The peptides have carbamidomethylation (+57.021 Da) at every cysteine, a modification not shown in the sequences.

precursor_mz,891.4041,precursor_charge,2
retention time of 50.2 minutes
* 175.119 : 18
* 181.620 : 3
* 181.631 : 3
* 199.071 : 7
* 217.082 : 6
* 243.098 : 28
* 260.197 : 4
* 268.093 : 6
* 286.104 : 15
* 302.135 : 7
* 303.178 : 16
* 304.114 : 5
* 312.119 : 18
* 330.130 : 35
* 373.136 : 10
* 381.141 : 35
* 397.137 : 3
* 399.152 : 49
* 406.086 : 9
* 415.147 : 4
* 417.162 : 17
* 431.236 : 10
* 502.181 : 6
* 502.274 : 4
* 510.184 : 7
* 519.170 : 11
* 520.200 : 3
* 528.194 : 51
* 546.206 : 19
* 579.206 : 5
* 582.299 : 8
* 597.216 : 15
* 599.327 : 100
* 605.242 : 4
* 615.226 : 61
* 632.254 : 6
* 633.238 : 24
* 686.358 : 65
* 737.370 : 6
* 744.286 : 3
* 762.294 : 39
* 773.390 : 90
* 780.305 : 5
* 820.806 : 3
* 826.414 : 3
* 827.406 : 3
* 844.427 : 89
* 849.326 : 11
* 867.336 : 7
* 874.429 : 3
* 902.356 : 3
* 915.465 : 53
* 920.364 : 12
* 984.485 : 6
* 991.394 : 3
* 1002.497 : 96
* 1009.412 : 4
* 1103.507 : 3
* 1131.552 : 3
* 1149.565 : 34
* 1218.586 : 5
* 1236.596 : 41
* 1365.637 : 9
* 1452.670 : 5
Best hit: [Acetyl]-AESSESFSAASSPAQQR (confidence 0.99)
Mods: acetylation on the N-terminus
Elemental formula: C72H112N22O31
Calculated monoisotopic mass: 1780.7864 Da
Mass error: +4.1 ppm
Matched intensity: 88%
Backbone bonds with an ion: 15 of 16
Protein: DNA replication licensing factor MCM2 (Mcm2, G3H7V9)
Residues: 2-18
Taxon: Cricetulus griseus
Precursor neutral mass: 1780.794 Da
Assigned peaks: 175.119 y1 | 303.178 y2 | 431.236 y3 | 502.274 y4 | 599.327 y5 | 686.358 y6 | 773.390 y7 | 844.427 y8 | 915.465 y9 | 1002.497 y10 | 1149.565 y11 | 1236.596 y12 | 1365.637 y13 | 1452.670 y14 | 243.098 b2 | 330.130 b3 | 417.162 b4 | 546.206 b5 | 633.238 b6 | 780.305 b7 | 867.336 b8 | 1009.412 b10 | 582.299 y5-NH3 | 826.414 y8-H2O | 827.406 y8-NH3 | 984.485 y10-H2O | 1131.552 y11-H2O | 1218.586 y12-H2O | 312.119 b3-H2O | 399.152 b4-H2O | 528.194 b5-H2O | 615.226 b6-H2O | 762.294 b7-H2O | 849.326 b8-H2O | 920.364 b9-H2O | 991.394 b10-H2O | 302.135 a3 | 605.242 a6 | 199.071 internal ES-H2O | 217.082 internal ES | 286.104 internal ESS-H2O | 304.114 internal ESS

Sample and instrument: The sample originates from Cricetulus griseus. The sample: strain: CHO-K1GS (non-antibody producing); material: cell pellet; medium: CD FortiCHO with 4 mM L-glutamine; treatment: cycloheximide before harvest; dose: 100 µg/ml for 5 min; time: 96 h (exponential phase). Protease: trypsin. MS/MS on Orbitrap Eclipse, fragmentation by HCD.